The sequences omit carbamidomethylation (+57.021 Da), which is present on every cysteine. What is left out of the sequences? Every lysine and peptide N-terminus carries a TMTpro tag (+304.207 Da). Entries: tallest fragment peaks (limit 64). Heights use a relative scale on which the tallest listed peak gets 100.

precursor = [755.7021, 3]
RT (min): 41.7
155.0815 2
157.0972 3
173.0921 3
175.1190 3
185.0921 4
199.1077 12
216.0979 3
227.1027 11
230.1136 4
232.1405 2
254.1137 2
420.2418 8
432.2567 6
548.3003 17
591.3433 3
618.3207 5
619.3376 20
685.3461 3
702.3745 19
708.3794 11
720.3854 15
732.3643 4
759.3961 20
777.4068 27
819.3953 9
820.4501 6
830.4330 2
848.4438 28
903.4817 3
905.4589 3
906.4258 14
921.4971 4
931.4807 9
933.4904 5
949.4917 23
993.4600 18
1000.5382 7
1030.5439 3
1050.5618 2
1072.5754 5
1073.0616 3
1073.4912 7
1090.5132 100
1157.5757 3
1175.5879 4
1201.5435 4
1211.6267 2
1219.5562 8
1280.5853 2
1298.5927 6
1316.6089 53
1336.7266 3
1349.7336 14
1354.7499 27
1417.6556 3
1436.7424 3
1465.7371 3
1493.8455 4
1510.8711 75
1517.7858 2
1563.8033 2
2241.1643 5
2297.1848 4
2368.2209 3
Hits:
1. DQATGATPEPSSSNGESLGR, 99%
PTMs: only the fixed ones
Elemental formula: C85[13C]7H150N26[15N]2O38
Precursor mass error: +0.1 ppm
Intensity explained: 71%
Cleavages seen: 17 of 19
Protein: Phosphatidylinositol transfer protein, membrane-associated 2 (Pitpnm2, A0A8I6AUE0)
Species: Rattus norvegicus
Residues the ladder does not order: G15-E16, S17-L18
Peak identities: int AT-H2O at 155.08 | int PS-CO at 157.10 | int AT at 173.09 | y1 at 175.12 | int PS at 185.09 | int TP at 199.11 | int PE at 227.10 | int ATG at 230.11 | y2 at 232.14 | b1 at 420.24 | y4 at 432.26 | b2 at 548.30 | a3 at 591.34 | y6 at 618.32 | b3 at 619.34 | b4-H2O at 702.37 | b4 at 720.39 | y7 at 732.36 | b5-H2O at 759.40 | b5 at 777.41 | y8 at 819.40 | a6 at 820.45 | b6-H2O at 830.43 | b6 at 848.44 | y9 at 906.43 | a7 at 921.50 | b7-H2O at 931.48 | b7 at 949.49 | y10 at 993.46 | y11-NH3 at 1073.49 | y11 at 1090.51 | b9-H2O at 1157.58 | b9 at 1175.59 | y12-H2O at 1201.54 | y12 at 1219.56 | y13-H2O at 1298.59 | y13 at 1316.61 | y14 at 1417.66

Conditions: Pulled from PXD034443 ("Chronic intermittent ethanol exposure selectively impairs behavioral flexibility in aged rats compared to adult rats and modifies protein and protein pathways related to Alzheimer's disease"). The sample originates from Rattus norvegicus. Protein cleavage by trypsin. Measurements were performed with Q Exactive HF as the instrument.